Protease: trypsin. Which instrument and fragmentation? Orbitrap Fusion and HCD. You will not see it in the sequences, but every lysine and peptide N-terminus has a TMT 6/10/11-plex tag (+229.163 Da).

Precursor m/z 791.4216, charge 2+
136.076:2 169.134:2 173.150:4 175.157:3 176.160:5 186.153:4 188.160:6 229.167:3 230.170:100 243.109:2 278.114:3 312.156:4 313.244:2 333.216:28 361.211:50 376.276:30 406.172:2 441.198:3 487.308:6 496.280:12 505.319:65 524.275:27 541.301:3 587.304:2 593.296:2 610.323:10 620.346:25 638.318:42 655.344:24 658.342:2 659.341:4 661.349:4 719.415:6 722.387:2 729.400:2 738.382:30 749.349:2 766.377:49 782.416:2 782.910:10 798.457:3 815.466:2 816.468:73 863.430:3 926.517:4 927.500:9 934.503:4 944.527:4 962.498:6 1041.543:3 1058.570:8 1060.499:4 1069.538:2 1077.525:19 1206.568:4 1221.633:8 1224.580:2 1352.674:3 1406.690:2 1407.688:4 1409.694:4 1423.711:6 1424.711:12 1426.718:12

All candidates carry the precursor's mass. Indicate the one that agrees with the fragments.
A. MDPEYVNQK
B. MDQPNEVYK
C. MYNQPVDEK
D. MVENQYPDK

C, i.e. MYNQPVDEK. Match counts for b and y ions: 4 for A, 4 for B, 16 for C and 4 for D.

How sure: very high, 99%
Fragment assignments: 376.276 is y1; 505.319 is y2; 620.346 is y3; 719.415 is y4; 816.468 is y5; 944.527 is y6; 1058.570 is y7; 1221.633 is y8; 361.211 is b1; 524.275 is b2; 638.318 is b3; 766.377 is b4; 863.430 is b5; 962.498 is b6; 1077.525 is b7; 1206.568 is b8; 487.308 is y2-H2O; 798.457 is y5-H2O; 926.517 is y6-H2O; 927.500 is y6-NH3; 1041.543 is y7-NH3; 749.349 is b4-NH3; 1060.499 is b7-NH3; 333.216 is a1; 496.280 is a2; 610.323 is a3; 738.382 is a4; 934.503 is a6; 782.416 is precursor-H2O(2+); 782.910 is precursor-NH3(2+); 243.109 is internal-NQ; 278.114 is internal-YN; 312.156 is internal-PVD; 406.172 is internal-YNQ; 441.198 is internal-PVDE; 136.076 is immonium Y; 230.170 is tag ion